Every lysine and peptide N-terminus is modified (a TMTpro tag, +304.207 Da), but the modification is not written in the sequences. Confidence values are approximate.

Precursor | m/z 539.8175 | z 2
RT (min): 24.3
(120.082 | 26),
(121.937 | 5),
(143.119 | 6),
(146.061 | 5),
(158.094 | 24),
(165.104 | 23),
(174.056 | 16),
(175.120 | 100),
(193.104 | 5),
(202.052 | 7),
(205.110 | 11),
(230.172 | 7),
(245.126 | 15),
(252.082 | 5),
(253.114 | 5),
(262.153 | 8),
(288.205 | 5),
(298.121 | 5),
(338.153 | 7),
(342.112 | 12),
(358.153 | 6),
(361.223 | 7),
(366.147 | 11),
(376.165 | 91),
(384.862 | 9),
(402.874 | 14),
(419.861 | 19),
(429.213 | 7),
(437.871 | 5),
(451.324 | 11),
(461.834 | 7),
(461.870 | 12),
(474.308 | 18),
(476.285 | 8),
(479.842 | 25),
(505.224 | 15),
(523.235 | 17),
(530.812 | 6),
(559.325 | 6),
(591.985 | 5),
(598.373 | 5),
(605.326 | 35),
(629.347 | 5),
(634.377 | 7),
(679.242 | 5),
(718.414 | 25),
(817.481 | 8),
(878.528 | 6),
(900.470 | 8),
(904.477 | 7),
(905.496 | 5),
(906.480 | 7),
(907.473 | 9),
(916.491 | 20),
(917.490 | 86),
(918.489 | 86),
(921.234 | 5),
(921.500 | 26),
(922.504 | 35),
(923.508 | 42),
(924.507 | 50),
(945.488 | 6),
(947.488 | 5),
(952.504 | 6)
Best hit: GNEIVSR
Confidence in the match: 98%
Lower-ranked matches: nothing close
Mods: only the fixed ones; Chemical formula: C39[13C]7H80N12[15N]2O15; Explained intensity: 23%; Cleavages seen: 5 of 6; Order taken from the database: G1-N2
Peak assignments:
175.120: y1
262.153: y2
361.223: y3
474.308: y4
476.285: b2
605.326: b3
718.414: b4
817.481: b5
158.094: y1-NH3
245.126: y2-NH3
530.812: prec-H2O++

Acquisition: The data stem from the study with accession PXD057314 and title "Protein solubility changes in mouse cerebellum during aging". In terms of species, the sample is from Mus musculus. The proteins had been digested by trypsin. Instrument: Orbitrap Exploris 480; fragmentation: HCD.